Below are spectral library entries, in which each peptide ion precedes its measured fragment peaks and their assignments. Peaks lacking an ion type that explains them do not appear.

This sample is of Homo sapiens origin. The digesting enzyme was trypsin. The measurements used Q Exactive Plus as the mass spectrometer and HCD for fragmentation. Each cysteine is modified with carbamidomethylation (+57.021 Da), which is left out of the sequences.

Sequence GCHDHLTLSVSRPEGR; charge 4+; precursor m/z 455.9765
110.072	48 = immonium H
175.119	12 = y1
232.140	86 = y2
304.105	20 = b5²⁺
351.189	11 = y6²⁺
360.647	15 = b6²⁺
400.723	14 = y7²⁺
402.167	10 = b7-H2O²⁺
411.170	9 = b7²⁺
444.238	80 = y8²⁺
458.236	19 = y4
470.144	8 = b4
500.781	78 = y9²⁺
535.285	12 = y14³⁺
542.297	7 = y10-H2O²⁺
551.305	100 = y10²⁺
579.210	17 = a5
607.206	30 = b5
607.847	23 = y11²⁺
676.371	9 = y12²⁺
684.340	12 = y6-NH3
870.450	12 = y8-NH3
Assignment confidence: high

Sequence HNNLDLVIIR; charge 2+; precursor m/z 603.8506
110.072	100 = immonium H
158.093	3 = y1-NH3
175.119	23 = y1
201.123	8 = internal LD-CO
224.114	3 = a2
229.119	7 = internal LD
234.098	3 = b2-H2O
235.082	8 = b2-NH3
252.109	26 = b2
271.176	3 = y2-NH3
288.202	3 = y2
348.141	6 = b3-H2O
366.151	3 = b3
401.287	3 = y3
460.250	11 = b8²⁺
500.355	4 = y4
594.265	3 = b5
595.342	8 = prec-NH3²⁺
613.440	17 = y5
728.465	10 = y6
806.419	4 = b7
841.548	9 = y7
938.574	3 = y8-NH3
955.593	22 = y8
1052.607	5 = y9-NH3
1069.635	30 = y9
Assignment confidence: high

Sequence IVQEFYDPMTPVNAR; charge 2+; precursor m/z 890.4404
101.071	12 = immonium Q
120.081	11 = immonium F
136.076	7 = immonium Y
175.119	6 = y1
185.165	16 = a2
213.087	2 = internal DP
213.160	12 = b2
228.134	6 = internal VQ
230.114	4 = internal QE-CO
240.097	3 = internal QE-H2O
246.156	2 = y2
258.108	19 = internal QE
277.119	3 = internal EF
279.098	2 = internal YD
330.147	2 = internal PMT
341.218	14 = b3
357.176	5 = internal VQE
360.199	2 = y3
405.176	9 = internal QEF
426.164	3 = internal FYD
442.266	2 = a4
443.235	2 = y8²⁺
470.261	9 = b4
504.243	2 = internal VQEF
539.292	2 = y5-NH3
556.320	25 = y5
589.333	2 = a5
617.329	3 = b5
657.368	6 = y6
775.356	3 = y13-H2O²⁺
788.408	2 = y7
868.434	3 = y8-NH3
885.459	100 = y8
1000.486	18 = y9
1163.551	20 = y10
1310.621	14 = y11
1439.657	10 = y12
1550.687	3 = y13-NH3
Assignment confidence: high